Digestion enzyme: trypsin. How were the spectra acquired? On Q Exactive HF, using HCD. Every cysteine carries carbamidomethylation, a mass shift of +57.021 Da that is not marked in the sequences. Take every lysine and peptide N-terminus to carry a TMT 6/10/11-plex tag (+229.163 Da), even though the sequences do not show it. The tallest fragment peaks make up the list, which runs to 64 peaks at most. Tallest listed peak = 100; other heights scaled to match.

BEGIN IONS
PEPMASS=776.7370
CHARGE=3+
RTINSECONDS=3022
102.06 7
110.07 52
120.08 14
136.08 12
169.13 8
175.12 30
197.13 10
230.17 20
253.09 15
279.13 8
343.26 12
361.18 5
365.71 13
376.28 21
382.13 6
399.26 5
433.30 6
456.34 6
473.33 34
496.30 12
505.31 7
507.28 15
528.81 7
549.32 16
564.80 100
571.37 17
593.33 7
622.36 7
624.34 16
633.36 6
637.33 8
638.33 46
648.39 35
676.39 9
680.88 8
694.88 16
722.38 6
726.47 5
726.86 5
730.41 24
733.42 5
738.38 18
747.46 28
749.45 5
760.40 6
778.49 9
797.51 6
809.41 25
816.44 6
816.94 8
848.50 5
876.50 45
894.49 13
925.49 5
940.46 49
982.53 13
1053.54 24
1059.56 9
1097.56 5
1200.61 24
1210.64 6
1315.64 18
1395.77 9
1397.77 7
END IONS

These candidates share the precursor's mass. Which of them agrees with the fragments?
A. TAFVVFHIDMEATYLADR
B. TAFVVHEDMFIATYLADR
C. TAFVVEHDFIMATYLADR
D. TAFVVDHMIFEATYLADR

TAFVVEHDFIMATYLADR, choice C.

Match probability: 99%
Marked peaks:
ion	m/z
Imm-E	102.06
Imm-H	110.07
Imm-F	120.08
Imm-Y	136.08
y1	175.12
whole tag	230.17
internal HD	253.09
y3	361.18
b7²⁺	507.28
b3	549.32
b8²⁺	564.80
y5	637.33
b9²⁺	638.33
b4	648.39
b10²⁺	694.88
y12²⁺	726.86
y6	738.38
b5	747.46
b11²⁺	760.40
y7	809.41
b6	876.50
y8	940.46
y9	1053.54
y10	1200.61
y11	1315.64